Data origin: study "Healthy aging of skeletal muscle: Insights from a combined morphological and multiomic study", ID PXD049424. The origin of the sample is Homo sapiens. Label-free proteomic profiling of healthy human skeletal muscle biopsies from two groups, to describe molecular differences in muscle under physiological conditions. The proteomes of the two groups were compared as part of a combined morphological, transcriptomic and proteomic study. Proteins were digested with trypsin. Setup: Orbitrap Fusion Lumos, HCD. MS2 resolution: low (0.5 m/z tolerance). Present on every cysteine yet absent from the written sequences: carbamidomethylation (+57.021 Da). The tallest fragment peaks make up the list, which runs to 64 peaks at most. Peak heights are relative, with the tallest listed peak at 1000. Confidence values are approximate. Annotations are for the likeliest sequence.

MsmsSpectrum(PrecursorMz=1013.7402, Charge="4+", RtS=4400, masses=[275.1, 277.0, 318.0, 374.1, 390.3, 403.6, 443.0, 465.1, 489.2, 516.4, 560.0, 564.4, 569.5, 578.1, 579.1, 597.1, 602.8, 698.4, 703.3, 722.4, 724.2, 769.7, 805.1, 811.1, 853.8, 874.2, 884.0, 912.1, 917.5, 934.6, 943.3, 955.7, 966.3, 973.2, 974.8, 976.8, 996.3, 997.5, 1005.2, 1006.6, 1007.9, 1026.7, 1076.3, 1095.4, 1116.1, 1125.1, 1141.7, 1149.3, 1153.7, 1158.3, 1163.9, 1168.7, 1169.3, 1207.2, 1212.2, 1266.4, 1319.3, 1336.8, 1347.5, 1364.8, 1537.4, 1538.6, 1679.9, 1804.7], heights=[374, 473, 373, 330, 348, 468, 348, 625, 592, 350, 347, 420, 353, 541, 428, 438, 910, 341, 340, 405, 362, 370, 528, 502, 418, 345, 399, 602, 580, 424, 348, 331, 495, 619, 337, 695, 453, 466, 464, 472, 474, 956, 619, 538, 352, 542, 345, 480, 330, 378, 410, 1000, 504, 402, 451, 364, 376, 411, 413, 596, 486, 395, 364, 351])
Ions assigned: 1168.7 [y21²⁺], 465.1 [b4], 489.2 [y4], 1125.1 [y20²⁺], 578.1 [b5], 275.1 [y2], 703.3 [y6]
Peptide matches:
#1 STFEISSVQASDEGNYSVVVENSEGKQEAEFTLTIQK via the M+1 peak [about even, 55%]
#2 STFEISSVQASDEGNYSVVVEN(+0.98)SEGKQEAEFTLTIQK [less likely, 15%]
#3 STFEISSVQASDEGNYSVVVENSEGKQ(+0.98)EAEFTLTIQK [less likely, 10%]
#4 other [less likely, 20%]
Measured neutral mass: 4050.932 Da (M+1 peak)